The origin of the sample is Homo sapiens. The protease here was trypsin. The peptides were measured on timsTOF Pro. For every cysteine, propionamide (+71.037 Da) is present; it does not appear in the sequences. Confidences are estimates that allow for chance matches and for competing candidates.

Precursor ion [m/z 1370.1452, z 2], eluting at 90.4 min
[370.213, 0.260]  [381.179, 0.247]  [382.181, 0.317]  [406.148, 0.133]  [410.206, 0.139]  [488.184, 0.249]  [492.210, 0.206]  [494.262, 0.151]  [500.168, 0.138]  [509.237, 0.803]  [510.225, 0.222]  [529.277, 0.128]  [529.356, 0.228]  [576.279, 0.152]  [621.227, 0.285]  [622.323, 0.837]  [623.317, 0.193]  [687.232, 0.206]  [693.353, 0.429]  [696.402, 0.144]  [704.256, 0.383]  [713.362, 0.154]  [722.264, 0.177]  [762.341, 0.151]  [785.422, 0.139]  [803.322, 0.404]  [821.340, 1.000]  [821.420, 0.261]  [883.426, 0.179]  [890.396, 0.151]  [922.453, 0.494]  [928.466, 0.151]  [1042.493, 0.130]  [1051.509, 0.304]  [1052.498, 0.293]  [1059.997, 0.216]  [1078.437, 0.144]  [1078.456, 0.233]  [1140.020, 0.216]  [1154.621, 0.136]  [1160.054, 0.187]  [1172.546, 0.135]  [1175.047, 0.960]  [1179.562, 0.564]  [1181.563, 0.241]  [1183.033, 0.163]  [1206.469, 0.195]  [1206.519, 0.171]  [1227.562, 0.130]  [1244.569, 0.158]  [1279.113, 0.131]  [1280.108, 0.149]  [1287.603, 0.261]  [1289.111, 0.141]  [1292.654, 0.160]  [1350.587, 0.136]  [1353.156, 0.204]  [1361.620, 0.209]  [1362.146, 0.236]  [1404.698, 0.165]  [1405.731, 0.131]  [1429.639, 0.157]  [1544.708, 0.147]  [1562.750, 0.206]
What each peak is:
381.179: y3 +QSF
509.237: y4 +Q
622.323: y5 +L
693.353: y6 +A
821.420: y7 +Q
922.453: y8 +T
1051.509: y9 +E
1179.562: y10 +Q
1292.654: y11 +L
1405.731: y12 +L
621.227: b5
722.264: b6 +T
821.340: b7 +V
492.210: y4-NH3
704.256: b6-H2O
803.322: b7-H2O
1429.639: b12-H2O
1361.620: prec-NH3^2+
Proposed sequence: SEEM(+15.99)QTVQQEQLLQETQALQQSF - very high
Modifications: oxidation on M4 | Elemental formula: C114H183N31O45S | Calculated mass: 2738.2705 Da | Mass error: +1.9 ppm | Share of listed intensity explained: 44% | Bond coverage: 13 of 22 | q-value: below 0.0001 | Specificity: one end was not made by the enzyme